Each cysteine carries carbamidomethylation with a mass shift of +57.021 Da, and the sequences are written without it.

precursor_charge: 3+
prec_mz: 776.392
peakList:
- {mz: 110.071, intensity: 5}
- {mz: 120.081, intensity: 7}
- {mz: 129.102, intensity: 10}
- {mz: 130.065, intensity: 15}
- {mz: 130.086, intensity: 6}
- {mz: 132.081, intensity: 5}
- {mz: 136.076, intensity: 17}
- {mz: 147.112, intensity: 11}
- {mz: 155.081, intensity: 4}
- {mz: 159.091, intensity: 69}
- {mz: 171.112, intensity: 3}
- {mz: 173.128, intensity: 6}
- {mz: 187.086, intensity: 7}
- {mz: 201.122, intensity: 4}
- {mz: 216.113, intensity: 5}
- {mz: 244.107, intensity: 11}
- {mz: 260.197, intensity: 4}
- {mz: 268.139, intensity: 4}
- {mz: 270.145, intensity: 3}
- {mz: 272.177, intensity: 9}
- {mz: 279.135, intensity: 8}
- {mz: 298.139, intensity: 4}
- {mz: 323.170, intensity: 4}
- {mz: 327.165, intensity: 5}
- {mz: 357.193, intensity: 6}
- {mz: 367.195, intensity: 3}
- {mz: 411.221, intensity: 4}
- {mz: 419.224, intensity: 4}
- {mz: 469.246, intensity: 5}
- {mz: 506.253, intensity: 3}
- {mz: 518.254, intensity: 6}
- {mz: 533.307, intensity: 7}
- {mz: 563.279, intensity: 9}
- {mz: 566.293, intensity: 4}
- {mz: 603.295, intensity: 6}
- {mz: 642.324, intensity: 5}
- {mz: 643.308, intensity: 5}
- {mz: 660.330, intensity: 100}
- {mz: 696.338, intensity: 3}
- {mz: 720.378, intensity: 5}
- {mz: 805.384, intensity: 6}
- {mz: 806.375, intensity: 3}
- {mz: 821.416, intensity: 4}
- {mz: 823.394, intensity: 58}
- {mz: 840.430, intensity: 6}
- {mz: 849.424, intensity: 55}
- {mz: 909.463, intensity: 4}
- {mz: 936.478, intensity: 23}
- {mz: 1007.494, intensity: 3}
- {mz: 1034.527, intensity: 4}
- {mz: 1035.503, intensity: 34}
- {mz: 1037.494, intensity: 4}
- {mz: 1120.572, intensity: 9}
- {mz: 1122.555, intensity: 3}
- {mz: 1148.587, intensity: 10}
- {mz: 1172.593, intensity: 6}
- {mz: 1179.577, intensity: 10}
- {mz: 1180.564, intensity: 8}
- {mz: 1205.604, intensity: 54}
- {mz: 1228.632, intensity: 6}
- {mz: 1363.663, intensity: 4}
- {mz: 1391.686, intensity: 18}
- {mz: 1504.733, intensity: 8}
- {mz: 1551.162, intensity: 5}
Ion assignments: 147.112: y1 +K, 419.224: y4 +GNT, 506.253: y5 +S, 563.279: y6 +G, 660.330: y7 +P, 823.394: y8 +Y, 936.478: y9 +I, 1122.555: y10 +W, 1179.577: y11 +G, 268.139: b2 +(-17.03)-QR, 720.378: b7, 849.424: b8 +E, 1035.503: b9 +W, 518.254: b9^2, 1148.587: b10 +I, 1205.604: b11 +G, 1391.686: b12 +W, 129.102: y1-H2O, 130.086: y1-NH3, 642.324: y7-H2O, 643.308: y7-NH3, 805.384: y8-H2O, 806.375: y8-NH3, 155.081: PG internal, 171.112: GL internal, 216.113: GW-CO internal, 244.107: GW internal, 357.193: WIG internal, 136.076: imm Y, 159.091: imm W
Best candidate: (-17.03)-QRPGQGLEWIGWIYPGSGNTK
Assignment confidence: very strong
Formula: C107H155N29O30; Calculated mass: 2326.1495 Da; Intensity explained: 75%; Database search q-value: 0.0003; Residues whose order the peaks leave open: Q1-R2, P3-L7, G18-T20

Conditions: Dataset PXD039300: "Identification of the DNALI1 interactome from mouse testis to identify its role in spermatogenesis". Sample source (organism): Mus musculus. Digested with trypsin. Charge deconvolution was applied to those fragments whose charge was readable.